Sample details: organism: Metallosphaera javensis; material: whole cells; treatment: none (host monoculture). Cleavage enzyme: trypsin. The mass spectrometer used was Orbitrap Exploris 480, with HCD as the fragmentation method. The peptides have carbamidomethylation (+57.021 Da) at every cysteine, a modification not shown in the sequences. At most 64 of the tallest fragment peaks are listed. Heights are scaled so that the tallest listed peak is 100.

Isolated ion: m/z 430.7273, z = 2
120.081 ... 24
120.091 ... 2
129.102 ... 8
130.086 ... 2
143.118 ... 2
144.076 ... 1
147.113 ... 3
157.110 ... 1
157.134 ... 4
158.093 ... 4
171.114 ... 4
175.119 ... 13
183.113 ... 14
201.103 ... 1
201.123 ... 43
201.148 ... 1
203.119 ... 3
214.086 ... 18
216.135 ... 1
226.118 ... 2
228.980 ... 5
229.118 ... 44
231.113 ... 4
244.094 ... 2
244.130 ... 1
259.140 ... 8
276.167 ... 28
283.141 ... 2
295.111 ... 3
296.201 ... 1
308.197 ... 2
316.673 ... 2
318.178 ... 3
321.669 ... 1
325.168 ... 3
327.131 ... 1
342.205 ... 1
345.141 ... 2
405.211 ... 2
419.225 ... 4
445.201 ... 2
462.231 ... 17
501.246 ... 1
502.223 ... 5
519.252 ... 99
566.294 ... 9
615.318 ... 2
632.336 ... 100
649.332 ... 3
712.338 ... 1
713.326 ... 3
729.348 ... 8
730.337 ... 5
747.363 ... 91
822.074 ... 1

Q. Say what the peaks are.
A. 175.119 y1; 276.167 y2; 405.211 y3; 462.231 y4; 519.252 y5; 632.336 y6; 316.673 y6(2+); 747.363 y7; 229.118 b2; 342.205 b3; 157.110 y1-H2O; 158.093 y1-NH3; 259.140 y2-NH3; 445.201 y4-NH3; 501.246 y5-H2O; 502.223 y5-NH3; 729.348 y7-H2O; 730.337 y7-NH3; 201.123 a2; 143.118 internal-LG-CO; 171.114 internal-LG; 244.094 internal-GGE; 345.141 internal-GGET

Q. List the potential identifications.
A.
  IDLGGETR, firm, 99%
Likely co-fragmented peptide: FM(+15.99)FTGNK/2 at m/z 430.70, with 147.113 y1; 295.111 b2; 318.178 y3; 419.225 y4; 566.294 y5; 713.326 y6